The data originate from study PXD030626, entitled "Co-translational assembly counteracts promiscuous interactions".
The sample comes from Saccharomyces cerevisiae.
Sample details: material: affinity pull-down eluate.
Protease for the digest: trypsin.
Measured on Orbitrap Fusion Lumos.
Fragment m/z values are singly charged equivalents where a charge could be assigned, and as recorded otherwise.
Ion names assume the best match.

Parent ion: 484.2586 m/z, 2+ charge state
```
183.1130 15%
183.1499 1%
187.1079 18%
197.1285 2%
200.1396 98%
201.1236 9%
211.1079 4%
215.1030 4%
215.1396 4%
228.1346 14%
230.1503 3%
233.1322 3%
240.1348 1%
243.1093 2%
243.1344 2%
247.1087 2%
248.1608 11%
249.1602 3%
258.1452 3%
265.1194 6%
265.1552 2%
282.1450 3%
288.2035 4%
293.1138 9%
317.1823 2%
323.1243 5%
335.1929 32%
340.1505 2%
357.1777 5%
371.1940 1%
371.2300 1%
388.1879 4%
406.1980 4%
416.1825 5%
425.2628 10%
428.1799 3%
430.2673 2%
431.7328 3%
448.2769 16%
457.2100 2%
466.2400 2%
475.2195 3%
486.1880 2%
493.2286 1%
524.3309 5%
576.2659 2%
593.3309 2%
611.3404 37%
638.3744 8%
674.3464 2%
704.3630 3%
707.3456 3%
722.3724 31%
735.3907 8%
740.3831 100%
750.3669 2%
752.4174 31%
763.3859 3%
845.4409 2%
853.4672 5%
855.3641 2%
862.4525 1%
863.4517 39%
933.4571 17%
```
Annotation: 248.1608 (y2) | 335.1929 (y3) | 448.2769 (y4) | 611.3404 (y5) | 740.3831 (y6) | 853.4672 (y7) | 228.1346 (b2) | 357.1777 (b3) | 230.1503 (y2-H2O) | 317.1823 (y3-H2O) | 430.2673 (y4-H2O) | 593.3309 (y5-H2O) | 722.3724 (y6-H2O) | 211.1079 (b2-NH3) | 340.1505 (b3-NH3) | 200.1396 (a2) | 183.1130 (int. LS-H2O) | 201.1236 (int. LS) | 215.1396 (int. IE-CO) | 243.1344 (int. IE) | 265.1194 (int. EY-CO) | 293.1138 (int. EY) | 388.1879 (int. IEY-H2O) | 406.1980 (int. IEY) | 493.2286 (int. EYLS) | 249.1602 (y2+i)
Rank 1: NIEYLSTK [almost certain]
Modifications: none | Calculated mass: 966.5022 Da | Mass error: +0.4 ppm | Intensity explained: 67% | Bond coverage: 6 of 7 | From protein: Ribosomal RNA-processing protein 12 (RRP12, Q12754) | Taxon: Saccharomyces cerevisiae | Residues whose order the peaks leave open: T7-K8